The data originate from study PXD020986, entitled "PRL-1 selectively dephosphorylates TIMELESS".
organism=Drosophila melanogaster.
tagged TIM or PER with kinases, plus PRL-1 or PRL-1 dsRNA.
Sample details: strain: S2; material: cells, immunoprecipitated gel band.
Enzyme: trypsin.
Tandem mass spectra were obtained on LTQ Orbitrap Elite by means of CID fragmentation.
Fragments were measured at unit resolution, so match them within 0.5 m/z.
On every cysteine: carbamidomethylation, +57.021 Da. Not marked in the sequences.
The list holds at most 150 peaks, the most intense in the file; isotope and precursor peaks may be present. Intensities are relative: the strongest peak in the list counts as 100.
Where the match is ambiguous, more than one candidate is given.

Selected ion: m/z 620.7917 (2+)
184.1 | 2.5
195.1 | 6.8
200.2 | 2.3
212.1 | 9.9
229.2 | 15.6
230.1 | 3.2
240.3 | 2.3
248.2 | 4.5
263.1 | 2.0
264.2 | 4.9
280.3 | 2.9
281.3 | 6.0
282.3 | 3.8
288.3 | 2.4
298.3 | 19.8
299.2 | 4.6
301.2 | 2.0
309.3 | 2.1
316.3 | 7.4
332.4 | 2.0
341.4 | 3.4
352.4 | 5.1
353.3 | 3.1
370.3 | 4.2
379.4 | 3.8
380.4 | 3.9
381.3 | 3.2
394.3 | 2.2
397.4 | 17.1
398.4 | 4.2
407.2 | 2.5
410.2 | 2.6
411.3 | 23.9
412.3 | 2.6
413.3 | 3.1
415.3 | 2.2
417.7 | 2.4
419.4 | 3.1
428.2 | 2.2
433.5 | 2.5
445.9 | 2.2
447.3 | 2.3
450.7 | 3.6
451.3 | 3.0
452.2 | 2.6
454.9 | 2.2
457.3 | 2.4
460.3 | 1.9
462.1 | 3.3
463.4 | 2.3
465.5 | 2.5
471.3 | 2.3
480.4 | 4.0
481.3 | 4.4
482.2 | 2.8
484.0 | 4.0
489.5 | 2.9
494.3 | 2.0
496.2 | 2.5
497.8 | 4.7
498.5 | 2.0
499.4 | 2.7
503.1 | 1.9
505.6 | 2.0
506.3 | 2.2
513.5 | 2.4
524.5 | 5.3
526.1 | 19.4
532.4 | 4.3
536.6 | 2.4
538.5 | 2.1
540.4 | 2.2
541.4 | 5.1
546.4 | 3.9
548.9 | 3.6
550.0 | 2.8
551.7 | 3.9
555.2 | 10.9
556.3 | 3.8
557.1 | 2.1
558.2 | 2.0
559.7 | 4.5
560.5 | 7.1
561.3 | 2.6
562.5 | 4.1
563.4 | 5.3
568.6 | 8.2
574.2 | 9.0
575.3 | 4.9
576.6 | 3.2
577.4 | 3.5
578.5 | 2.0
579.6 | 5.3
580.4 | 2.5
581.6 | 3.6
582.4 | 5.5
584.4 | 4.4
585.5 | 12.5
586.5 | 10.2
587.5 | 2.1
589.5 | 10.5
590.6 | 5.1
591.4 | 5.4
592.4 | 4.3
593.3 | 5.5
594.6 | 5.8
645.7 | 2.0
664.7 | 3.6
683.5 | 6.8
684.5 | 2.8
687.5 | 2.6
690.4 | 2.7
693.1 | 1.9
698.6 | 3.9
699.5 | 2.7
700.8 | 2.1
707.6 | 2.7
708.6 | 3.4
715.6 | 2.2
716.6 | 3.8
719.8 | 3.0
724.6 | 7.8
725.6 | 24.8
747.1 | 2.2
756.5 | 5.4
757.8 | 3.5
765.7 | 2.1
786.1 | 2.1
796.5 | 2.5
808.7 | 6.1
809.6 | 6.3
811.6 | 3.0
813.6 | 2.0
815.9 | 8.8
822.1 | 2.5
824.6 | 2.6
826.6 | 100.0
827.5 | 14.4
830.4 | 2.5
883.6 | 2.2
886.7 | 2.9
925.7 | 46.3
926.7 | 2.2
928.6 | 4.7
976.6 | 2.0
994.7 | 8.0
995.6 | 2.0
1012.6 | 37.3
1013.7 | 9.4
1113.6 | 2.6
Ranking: {"NNSVTQADYTK": 0.99}
Mass error: -3.5 ppm
Explained intensity: 45%
Bond coverage: 7 of 10
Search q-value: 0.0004
Taxon: Drosophila melanogaster
Neutral mass: 1239.569 Da
Order taken from the database: Q6-A7, T10-K11
Interpreted peaks: y2 at 248.2, y3 at 411.3, y4 at 526.1, y6 at 725.6, y7 at 826.6, y8 at 925.7, y9 at 1012.6, b2 at 229.2, b3 at 316.3, b4 at 415.3, b8 at 830.4, y9-H2O at 994.7, y10-H2O++ at 555.2, b2-NH3 at 212.1, b3-H2O at 298.3, b4-H2O at 397.4, a3 at 288.3, y3 isotope at 412.3, y7 isotope at 827.5, y8 isotope at 926.7, y9 isotope at 1013.7